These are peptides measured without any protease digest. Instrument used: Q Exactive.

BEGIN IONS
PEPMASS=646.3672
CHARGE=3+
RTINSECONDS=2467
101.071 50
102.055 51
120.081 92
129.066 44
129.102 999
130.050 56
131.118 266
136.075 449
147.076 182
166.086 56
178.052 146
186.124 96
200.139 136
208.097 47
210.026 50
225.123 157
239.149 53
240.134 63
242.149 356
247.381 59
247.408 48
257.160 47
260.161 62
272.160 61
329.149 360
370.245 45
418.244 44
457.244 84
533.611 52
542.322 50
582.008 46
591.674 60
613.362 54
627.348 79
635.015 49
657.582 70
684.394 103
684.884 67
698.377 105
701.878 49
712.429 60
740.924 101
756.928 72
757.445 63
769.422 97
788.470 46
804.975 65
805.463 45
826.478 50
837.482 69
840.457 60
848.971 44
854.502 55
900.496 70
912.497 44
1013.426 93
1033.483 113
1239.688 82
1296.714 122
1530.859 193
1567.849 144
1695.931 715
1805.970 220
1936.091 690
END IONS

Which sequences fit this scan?
LQKSLAAAAGKQELAKYF (0.98)

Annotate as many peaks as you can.
101.071 [Q immonium], 102.055 [E immonium], 120.081 [F immonium], 136.075 [Y immonium], 166.086 [y1+], 225.123 [b2-NH3+], 242.149 [b2+], 257.160 [int(AGK)], 272.160 [int(SLA)], 329.149 [y2+], 370.245 [b3+], 457.244 [y3+], 712.429 [b7+], 740.924 [b15++], 804.975 [b16++], 837.482 [b9-NH3+], 854.502 [b9+], 912.497 [y17++], 1296.714 [b13+], 1567.849 [y15+], 1695.931 [y16+], 1805.970 [y17-H2O+]